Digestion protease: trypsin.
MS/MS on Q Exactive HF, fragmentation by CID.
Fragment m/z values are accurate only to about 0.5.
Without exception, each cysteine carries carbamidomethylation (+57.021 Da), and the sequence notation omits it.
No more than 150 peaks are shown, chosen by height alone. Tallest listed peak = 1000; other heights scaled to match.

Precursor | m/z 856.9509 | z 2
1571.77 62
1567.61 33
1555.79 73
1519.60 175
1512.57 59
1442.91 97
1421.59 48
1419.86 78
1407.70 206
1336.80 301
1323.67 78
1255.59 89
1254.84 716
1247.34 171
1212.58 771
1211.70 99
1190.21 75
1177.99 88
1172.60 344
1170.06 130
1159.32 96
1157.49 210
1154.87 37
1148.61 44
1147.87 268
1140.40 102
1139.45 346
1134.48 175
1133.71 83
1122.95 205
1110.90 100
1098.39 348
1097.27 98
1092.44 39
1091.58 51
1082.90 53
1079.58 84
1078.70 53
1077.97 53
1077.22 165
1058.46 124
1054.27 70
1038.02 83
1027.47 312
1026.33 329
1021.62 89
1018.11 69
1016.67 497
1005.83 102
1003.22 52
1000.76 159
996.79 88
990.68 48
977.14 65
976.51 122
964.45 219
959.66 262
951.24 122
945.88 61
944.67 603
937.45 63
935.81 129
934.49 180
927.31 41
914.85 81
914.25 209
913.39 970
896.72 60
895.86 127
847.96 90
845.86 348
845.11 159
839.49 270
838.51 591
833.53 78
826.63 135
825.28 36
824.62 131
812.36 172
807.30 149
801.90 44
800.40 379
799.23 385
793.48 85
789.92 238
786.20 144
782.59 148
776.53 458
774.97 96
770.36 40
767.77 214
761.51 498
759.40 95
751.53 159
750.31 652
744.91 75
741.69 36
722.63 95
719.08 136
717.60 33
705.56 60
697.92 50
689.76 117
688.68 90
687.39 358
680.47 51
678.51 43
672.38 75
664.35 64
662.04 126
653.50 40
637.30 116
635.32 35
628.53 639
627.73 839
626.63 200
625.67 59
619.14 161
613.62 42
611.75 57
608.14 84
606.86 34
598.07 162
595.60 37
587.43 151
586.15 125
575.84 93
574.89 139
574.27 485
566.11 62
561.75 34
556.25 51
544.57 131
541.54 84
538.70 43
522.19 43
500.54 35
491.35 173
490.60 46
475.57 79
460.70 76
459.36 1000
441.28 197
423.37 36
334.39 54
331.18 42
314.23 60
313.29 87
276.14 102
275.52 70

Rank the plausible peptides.
AAYAEMLYILDPSKK (prob. 0.99)

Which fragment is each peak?
459.36 y4; 574.27 y5; 687.39 y6; 1336.80 y11; 1407.70 y12; 637.30 b6; 750.31 b7; 913.39 b8; 1026.33 b9; 1139.45 b10; 441.28 y4-H2O; 556.25 y5-H2O; 619.14 b6-H2O; 1323.67 a12; 847.96 precursor-H2O^2; 914.25 b8 isotope; 1140.40 b10 isotope

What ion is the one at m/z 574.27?
m/z: 574.27 | Ion: y5 | Description: the last 5 residues (DPSKK), charge 1+

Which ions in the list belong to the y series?
y4, y5, y6, y11 and y12.

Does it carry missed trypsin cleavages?
Number missed: 1, directly after K14.

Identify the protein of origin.
N-terminal acetyltransferase A complex auxiliary subunit NAA15 (NAA15, Q8VZM1), residues 767 to 781 (other genes whose proteins hold it: 2).